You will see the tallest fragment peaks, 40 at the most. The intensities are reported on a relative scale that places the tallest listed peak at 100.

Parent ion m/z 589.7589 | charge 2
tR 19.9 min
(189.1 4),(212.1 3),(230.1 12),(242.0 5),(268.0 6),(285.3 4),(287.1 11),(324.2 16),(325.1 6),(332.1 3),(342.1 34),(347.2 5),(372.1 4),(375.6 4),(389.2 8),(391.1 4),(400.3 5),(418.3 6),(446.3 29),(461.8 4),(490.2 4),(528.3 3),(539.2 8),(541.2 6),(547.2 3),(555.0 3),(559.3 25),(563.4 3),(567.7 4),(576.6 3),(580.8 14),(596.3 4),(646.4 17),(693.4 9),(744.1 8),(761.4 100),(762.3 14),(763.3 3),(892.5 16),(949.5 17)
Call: GGDGMN[+0.9840]SIGGGQK (99%)
Formula: C45H75N15O20S; Calculated monoisotopic mass: 1177.5034 Da; Precursor mass error: -0.1 ppm; Bond coverage: 8 of 12; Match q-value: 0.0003; Neutral mass: 1177.503 Da
Fragment assignments:
(189.1 4) ?,(212.1 3) b3-H2O+,(230.1 12) b3+,(242.0 5) ?,(268.0 6) ?,(285.3 4) ?,(287.1 11) b4+,(324.2 16) ?,(325.1 6) ?,(332.1 3) y3+,(342.1 34) ?,(347.2 5) ?,(372.1 4) ?,(375.6 4) ?,(389.2 8) y4+,(391.1 4) ?,(400.3 5) b5-H2O+,(418.3 6) b5+,(446.3 29) y5+,(461.8 4) ?,(490.2 4) ?,(528.3 3) ?,(539.2 8) ?,(541.2 6) ?,(547.2 3) ?,(555.0 3) ?,(559.3 25) y6+,(563.4 3) ?,(567.7 4) ?,(576.6 3) ?,(580.8 14) precursor-H2O++,(596.3 4) ?,(646.4 17) y7+,(693.4 9) ?,(744.1 8) ?,(761.4 100) y8+,(762.3 14) y8+ 13C,(763.3 3) ?,(892.5 16) y9+,(949.5 17) y10+

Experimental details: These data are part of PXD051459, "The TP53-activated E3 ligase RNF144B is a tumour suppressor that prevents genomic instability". Species of origin: Mus musculus. Conditions of this sample: material: oncogene-expressing (E1A, HRas G12V) mouse embryonic fibroblasts; genotype: control shRNA (Renilla); medium: DMEM with 10% FBS. The digesting enzyme was trypsin. Acquisition: HCD on Orbitrap Eclipse. Low-resolution MS/MS; allow 0.5 m/z on fragment masses.